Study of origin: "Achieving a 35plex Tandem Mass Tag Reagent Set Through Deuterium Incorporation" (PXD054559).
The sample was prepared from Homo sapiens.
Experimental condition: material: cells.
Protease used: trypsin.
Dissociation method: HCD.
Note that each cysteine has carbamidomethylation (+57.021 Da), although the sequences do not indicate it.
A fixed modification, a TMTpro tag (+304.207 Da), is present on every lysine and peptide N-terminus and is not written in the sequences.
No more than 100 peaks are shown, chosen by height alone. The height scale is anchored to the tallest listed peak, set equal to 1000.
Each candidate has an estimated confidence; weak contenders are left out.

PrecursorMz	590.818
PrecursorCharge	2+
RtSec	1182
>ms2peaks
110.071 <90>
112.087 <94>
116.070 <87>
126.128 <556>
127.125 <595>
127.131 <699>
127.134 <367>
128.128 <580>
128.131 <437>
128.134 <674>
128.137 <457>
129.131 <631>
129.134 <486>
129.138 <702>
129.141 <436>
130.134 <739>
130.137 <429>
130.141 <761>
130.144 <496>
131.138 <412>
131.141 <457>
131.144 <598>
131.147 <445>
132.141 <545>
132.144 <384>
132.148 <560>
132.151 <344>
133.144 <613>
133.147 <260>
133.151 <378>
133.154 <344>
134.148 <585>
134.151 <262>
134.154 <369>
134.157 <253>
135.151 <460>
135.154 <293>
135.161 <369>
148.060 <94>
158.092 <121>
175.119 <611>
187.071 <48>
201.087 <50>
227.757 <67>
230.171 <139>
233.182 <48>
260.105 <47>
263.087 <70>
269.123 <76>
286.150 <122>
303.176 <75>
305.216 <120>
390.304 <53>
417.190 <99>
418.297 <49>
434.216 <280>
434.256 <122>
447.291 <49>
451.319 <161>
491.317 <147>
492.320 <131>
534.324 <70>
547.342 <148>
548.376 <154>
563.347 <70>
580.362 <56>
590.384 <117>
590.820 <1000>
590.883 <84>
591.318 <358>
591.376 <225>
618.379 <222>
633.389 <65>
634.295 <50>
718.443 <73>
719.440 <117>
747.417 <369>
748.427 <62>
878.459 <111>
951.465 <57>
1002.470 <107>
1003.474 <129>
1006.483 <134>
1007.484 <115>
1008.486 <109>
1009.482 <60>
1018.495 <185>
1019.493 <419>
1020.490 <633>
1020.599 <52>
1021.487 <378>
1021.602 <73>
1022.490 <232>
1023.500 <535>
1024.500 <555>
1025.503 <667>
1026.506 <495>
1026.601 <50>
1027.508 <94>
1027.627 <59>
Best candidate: ELAEMQR
Match confidence: confident, 99%
PTMs: only the fixed ones; Molecular formula: C43[13C]7H86N12[15N]2O16S; Intensity explained: 73%; Cleavages seen: 6 of 6; Protein: Cingulin-like protein 1 (CGNL1, Q0VF96); Location: 985-991; Neutral mass: 1179.621 Da
Peak labels:
- precursor^2, 590.82
- tag reporter, 130.14
- tag reporter, 130.13
- tag reporter, 129.14
- tag reporter, 127.13
- tag reporter, 128.13
- tag reporter, 129.13
- tag reporter, 133.14
- y1, 175.12
- tag reporter, 131.14
- tag reporter, 127.13
- tag reporter, 134.15
- tag reporter, 128.13
- tag reporter, 132.15
- tag reporter, 126.13
- tag reporter, 132.14
- tag reporter, 130.14
- tag reporter, 129.13
- tag reporter, 135.15
- tag reporter, 128.14
- tag reporter, 131.14
- tag reporter, 131.15
- tag reporter, 128.13
- tag reporter, 129.14
- tag reporter, 130.14
- tag reporter, 131.14
- tag reporter, 132.14
- tag reporter, 133.15
- tag reporter, 135.16
- b4, 747.42
- tag reporter, 134.15
- tag reporter, 127.13
- precursor^2 M+1, 591.32
- tag reporter, 132.15
- tag reporter, 133.15
- tag reporter, 135.15
- y3, 434.22
- tag reporter, 134.15
- tag reporter, 133.15
- tag reporter, 134.16
- b3, 618.38
- b2, 547.34
- y2-NH3, 286.15
- b1, 434.26
- y1-NH3, 158.09
- intact tag, 305.22
- b5, 878.46
- y3-NH3, 417.19
- imm(R-NH3), 112.09
- y2, 303.18
- y5, 634.30